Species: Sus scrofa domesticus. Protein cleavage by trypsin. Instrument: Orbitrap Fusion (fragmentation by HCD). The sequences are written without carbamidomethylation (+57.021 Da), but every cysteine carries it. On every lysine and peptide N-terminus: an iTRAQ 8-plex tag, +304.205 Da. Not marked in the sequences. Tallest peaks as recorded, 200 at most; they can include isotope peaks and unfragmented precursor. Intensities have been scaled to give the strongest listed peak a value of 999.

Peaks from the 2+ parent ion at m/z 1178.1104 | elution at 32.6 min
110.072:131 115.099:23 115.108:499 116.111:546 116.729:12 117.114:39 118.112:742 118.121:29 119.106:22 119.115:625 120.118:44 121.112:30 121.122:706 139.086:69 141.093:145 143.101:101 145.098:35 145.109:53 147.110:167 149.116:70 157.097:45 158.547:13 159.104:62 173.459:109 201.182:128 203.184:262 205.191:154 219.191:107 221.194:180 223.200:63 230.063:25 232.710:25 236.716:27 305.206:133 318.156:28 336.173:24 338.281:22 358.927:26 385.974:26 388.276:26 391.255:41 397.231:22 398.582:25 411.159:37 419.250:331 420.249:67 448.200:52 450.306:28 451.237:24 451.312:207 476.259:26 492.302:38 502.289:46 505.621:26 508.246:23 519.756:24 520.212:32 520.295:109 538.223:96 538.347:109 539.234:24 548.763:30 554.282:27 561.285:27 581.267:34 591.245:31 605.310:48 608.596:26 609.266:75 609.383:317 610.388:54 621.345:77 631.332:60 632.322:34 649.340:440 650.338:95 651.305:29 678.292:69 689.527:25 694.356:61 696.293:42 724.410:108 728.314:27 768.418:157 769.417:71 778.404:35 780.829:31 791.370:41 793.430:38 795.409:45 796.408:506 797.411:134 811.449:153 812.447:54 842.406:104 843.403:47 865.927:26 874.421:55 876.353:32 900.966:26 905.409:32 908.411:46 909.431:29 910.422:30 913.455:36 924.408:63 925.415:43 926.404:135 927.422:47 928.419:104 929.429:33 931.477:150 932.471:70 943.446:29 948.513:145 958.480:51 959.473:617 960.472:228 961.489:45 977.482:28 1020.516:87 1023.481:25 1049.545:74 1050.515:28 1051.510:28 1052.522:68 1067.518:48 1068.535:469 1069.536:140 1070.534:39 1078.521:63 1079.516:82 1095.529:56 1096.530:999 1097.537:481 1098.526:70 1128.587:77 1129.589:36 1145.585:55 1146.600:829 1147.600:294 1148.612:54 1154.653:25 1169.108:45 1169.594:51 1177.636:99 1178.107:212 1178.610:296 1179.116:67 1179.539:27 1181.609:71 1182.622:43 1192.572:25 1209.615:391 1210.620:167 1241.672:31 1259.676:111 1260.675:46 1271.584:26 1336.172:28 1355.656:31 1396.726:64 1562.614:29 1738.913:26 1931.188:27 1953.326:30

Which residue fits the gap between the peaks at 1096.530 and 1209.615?
The step is 113.085; leucine or isoleucine (L/I) has residue mass 113.084 and matches it.

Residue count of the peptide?
A total of 15 residues.

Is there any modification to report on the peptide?
No, none to report.

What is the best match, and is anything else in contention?
NTEFYHIPTHSDASK [99%]

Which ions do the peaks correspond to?
110.072 [imm(H)], 115.108 [tag reporter], 116.111 [tag reporter], 117.114 [tag reporter], 118.112 [tag reporter], 118.121 [tag reporter], 119.106 [tag reporter], 119.115 [tag reporter], 120.118 [tag reporter], 121.112 [tag reporter], 121.122 [tag reporter], 391.255 [a1], 411.159 [int HSDA], 419.250 [b1], 420.249 [b1 isotope], 451.312 [y1], 492.302 [a2], 502.289 [b2-H2O], 520.295 [b2], 538.223 [int PTHSD], 538.347 [y2], 605.310 [b7++], 609.383 [y3], 610.388 [y3 isotope], 621.345 [a3], 631.332 [b3-H2O], 632.322 [b3-NH3], 649.340 [b3], 650.338 [b3 isotope], 724.410 [y4], 768.418 [a4], 769.417 [a4 isotope], 778.404 [b4-H2O], 793.430 [y5-H2O], 796.408 [b4], 797.411 [b4 isotope], 811.449 [y5], 812.447 [y5 isotope], 909.431 [b13++], 931.477 [y6-NH3], 948.513 [y6], 959.473 [b5], 960.472 [b5 isotope], 1049.545 [y7], 1068.535 [a6], 1069.536 [a6 isotope], 1070.534 [a6 2nd isotope], 1078.521 [b6-H2O], 1079.516 [b6-NH3], 1096.530 [b6], 1097.537 [b6 isotope], 1128.587 [y8-H2O], 1129.589 [y8-H2O isotope], 1146.600 [y8], 1147.600 [y8 isotope], 1148.612 [y8 2nd isotope], 1169.108 [precursor-H2O++], 1169.594 [precursor-NH3++], 1178.107 [precursor++], 1178.610 [precursor++ isotope], 1179.116 [precursor++ 2nd isotope], 1181.609 [a7], 1182.622 [a7 isotope], 1192.572 [b7-NH3], 1209.615 [b7], 1210.620 [b7 isotope], 1241.672 [y9-H2O], 1259.676 [y9], 1260.675 [y9 isotope], 1396.726 [y10]

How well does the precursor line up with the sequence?
A theoretical m/z of 1178.1131 puts the error at -2.3 ppm.